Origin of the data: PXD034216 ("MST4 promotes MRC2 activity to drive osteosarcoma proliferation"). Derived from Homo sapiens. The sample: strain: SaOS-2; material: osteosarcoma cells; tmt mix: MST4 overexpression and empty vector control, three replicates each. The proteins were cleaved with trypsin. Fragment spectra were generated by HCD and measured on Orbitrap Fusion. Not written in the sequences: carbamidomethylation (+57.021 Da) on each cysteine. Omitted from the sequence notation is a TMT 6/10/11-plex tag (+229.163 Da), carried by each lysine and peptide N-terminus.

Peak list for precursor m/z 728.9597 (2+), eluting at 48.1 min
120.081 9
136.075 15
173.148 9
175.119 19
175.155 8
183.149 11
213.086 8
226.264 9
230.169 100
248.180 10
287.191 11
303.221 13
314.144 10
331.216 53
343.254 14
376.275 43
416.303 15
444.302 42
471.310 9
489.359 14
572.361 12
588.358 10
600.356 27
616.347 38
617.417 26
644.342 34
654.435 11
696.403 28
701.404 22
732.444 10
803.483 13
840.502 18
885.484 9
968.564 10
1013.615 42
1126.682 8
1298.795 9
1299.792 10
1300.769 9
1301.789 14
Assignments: 376.275: y1; 489.359: y2; 617.417: y3; 732.444: y4; 803.483: y5; 1013.615: y7; 331.216: b1; 444.302: b2; 654.435: b4; 840.502: b6; 968.564: b7; 303.221: a1; 416.303: a2; 230.169: whole tag
Rank 1: TLPLADQIK (prob. 0.99)
Calculated mass: 1455.9067 Da
Cleavages seen: 7 of 8
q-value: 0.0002
Protein: DNA-directed RNA polymerase III subunit RPC5 (POLR3E, Q9NVU0)
Residues: 275-283
Measured neutral mass: 1455.905 Da
Order taken from the database: P3-L4